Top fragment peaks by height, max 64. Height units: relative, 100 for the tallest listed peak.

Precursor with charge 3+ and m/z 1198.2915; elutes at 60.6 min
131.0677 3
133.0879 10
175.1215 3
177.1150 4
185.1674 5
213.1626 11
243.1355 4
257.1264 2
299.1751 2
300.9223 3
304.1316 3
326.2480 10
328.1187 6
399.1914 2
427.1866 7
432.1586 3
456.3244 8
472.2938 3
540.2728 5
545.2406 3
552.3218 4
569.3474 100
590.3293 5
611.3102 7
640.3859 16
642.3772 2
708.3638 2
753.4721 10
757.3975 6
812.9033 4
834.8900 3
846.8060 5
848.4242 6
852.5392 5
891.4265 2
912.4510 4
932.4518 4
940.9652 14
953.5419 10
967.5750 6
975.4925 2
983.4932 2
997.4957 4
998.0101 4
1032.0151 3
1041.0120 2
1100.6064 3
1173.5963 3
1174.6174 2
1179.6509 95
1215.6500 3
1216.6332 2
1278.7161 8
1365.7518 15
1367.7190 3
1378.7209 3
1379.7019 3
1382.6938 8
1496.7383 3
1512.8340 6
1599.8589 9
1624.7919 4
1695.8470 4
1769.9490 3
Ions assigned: 175.1215 is y1 +R, 472.2938 is y4 +PSL, 569.3474 is y5 +P, 640.3859 is y6 +A, 753.4721 is y7 +L, 852.5392 is y8 +V, 967.5750 is y9 +D, 1179.6509 is y11 +PD, 590.3293 is y11++, 1278.7161 is y12 +V, 1365.7518 is y13 +S, 1512.8340 is y14 +F, 1599.8589 is y15 +S, 1769.9490 is y17 +GL, 213.1626 is b2 +VI, 326.2480 is b3 +I, 642.3772 is b6 +MGQ, 757.3975 is b7 +D, 1382.6938 is b12, 1496.7383 is b13 +N, 1624.7919 is b14 +Q, 812.9033 is b14++, 1695.8470 is b15 +A, 848.4242 is b15++, 912.4510 is b16++ +Q, 940.9652 is b17++ +G, 997.4957 is b18++ +L, 1041.0120 is b19++ +S, 552.3218 is y5-NH3, 932.4518 is b17-NH3++, 1032.0151 is b19-H2O++, 185.1674 is a2, 257.1264 is AQG internal, 299.1751 is QGL internal, 328.1187 is PDD internal, 399.1914 is SVPD internal, 427.1866 is VPDD internal, 432.1586 is MGQD internal, 540.2728 is PDDVL internal, 611.3102 is PDDVLA internal
Possible peptides:
  VIIMGQDPYHEVNQAQGLSFSVPDDVLAPPSLR, probability 99%
PTMs: none | Theoretical neutral mass: 3591.8032 Da | Matched intensity: 82% | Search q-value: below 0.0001 | From protein: Uracil-DNA glycosylase (ung, A0ABP2AZ73) | Position in protein: 58-90 | Order not fixed by the main ion series: V1-I2, M4-Q6, P8-V12, P23-D24, P30-L32

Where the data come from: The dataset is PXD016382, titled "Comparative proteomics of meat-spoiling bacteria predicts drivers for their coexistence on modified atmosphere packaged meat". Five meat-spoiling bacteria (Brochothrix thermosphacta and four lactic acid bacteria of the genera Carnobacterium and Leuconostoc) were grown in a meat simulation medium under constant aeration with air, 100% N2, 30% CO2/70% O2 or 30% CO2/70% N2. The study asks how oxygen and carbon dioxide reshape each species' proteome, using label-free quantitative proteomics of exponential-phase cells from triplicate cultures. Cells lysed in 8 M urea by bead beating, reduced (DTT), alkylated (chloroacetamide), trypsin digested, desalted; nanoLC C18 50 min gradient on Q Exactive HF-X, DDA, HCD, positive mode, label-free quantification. The sample: material: bacterial cells; medium: meat simulation medium; time: exponential growth phase. Cleavage enzyme: trypsin. Peptides were fragmented with HCD and the spectra were recorded on Q Exactive HF-X.